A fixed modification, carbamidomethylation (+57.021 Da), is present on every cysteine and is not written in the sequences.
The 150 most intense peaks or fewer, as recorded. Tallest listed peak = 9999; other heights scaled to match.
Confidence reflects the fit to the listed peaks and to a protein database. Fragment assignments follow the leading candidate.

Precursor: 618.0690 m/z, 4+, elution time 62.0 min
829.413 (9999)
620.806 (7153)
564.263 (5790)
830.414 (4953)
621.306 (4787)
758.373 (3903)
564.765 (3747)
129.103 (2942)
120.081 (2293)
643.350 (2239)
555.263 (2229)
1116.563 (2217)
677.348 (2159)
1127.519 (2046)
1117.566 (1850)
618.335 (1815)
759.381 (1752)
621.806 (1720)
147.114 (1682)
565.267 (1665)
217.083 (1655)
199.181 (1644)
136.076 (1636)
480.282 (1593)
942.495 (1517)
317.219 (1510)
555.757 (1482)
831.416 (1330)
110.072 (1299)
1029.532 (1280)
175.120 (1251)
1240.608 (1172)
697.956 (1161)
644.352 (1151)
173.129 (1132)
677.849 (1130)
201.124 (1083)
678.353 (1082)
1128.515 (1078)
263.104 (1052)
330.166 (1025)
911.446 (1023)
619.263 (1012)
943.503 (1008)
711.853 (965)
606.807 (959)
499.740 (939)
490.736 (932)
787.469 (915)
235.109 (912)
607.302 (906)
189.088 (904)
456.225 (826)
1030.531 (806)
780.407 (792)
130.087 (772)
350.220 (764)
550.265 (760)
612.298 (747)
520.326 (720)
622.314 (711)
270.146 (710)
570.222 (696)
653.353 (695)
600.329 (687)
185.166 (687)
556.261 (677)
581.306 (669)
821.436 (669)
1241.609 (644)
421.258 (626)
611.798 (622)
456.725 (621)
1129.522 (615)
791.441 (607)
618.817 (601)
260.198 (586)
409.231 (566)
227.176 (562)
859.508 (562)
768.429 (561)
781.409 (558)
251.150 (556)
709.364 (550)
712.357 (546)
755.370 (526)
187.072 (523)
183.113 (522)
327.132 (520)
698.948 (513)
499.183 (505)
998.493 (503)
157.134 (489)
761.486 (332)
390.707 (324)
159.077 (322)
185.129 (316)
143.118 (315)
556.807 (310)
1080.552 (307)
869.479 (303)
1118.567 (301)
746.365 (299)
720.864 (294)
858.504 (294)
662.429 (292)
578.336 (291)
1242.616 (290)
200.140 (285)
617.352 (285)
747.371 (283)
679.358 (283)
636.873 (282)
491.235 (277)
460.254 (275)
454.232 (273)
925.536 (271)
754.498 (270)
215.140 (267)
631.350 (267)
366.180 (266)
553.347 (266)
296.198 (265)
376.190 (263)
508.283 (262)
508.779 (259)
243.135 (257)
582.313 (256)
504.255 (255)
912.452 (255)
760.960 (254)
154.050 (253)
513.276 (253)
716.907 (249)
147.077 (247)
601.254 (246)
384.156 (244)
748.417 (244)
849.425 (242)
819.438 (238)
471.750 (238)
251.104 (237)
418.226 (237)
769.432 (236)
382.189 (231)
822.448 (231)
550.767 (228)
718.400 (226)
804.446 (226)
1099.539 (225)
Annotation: 110.07 -> H immonium, 129.10 -> y1-H2O, 130.09 -> y1-NH3, 136.08 -> Y immonium, 147.11 -> y1, 157.13 -> internal IA-CO, 159.08 -> internal AD-CO, 173.13 -> internal IS-CO, 183.11 -> internal IS-H2O, 185.13 -> internal IA, 187.07 -> internal AD, 189.09 -> internal SE-CO, 199.18 -> internal LI-CO, 201.12 -> internal IS, 215.14 -> internal EL-CO, 217.08 -> internal SE, 227.18 -> internal LI, 243.14 -> internal EL, 260.20 -> y2, 317.22 -> y3, 330.17 -> internal SEL, 366.18 -> internal HEV, 382.19 -> b7-NH3²⁺, 384.16 -> internal YYG, 390.71 -> b7²⁺, 456.23 -> b8²⁺, 456.73 -> b8²⁺ M+1, 471.75 -> y8²⁺, 480.28 -> y4, 490.74 -> b9-H2O²⁺, 491.24 -> b9-H2O²⁺ M+1, 499.18 -> internal DYYG, 499.74 -> b9²⁺, 550.27 -> y10-NH3²⁺, 550.77 -> y10-NH3²⁺ M+1, 555.26 -> b10-H2O²⁺, 555.76 -> b10-NH3²⁺, 556.26 -> b10-NH3²⁺ M+1, 564.26 -> b10²⁺, 564.77 -> b10²⁺ M+1, 565.27 -> b10²⁺ M+2, 581.31 -> b5, 582.31 -> b5 M+1, 606.81 -> y11-NH3²⁺, 611.80 -> b11-H2O²⁺, 612.30 -> b11-NH3²⁺, 620.81 -> b11²⁺, 621.31 -> b11²⁺ M+1, 621.81 -> b11²⁺ M+2, 643.35 -> y5, 644.35 -> y5 M+1, 677.35 -> b12²⁺, 677.85 -> b12²⁺ M+1, 678.35 -> b12²⁺ M+2, 709.36 -> b6, 711.85 -> b13-H2O²⁺, 712.36 -> b13-H2O²⁺ M+1, 720.86 -> b13²⁺, 755.37 -> b14-H2O²⁺, 758.37 -> y6, 759.38 -> y6 M+1, 780.41 -> b7, 781.41 -> b7 M+1, 829.41 -> y7, 830.41 -> y7 M+1, 831.42 -> y7 M+2, 911.45 -> b8, 912.45 -> b8 M+1, 942.50 -> y8, 943.50 -> y8 M+1, 1029.53 -> y9, 1030.53 -> y9 M+1, 1099.54 -> y10-NH3, 1116.56 -> y10, 1117.57 -> y10 M+1, 1118.57 -> y10 M+2, 1127.52 -> b10, 1128.52 -> b10 M+1, 1129.52 -> b10 M+2, 1240.61 -> b11, 1241.61 -> b11 M+1, 1242.62 -> b11 M+2
Candidates: {"KSHEVQAMSELISSIADYYGIK": "99%"}
Monoisotopic mass: 2468.2257 Da; Precursor error: +8.6 ppm; Matched intensity: 77%; Bond coverage: 17 of 21; Observed mass: 2468.247 Da; Order taken from the database: K1-V5

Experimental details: The sample was prepared from Homo sapiens. Enzyme: trypsin. Ions fragmented via HCD.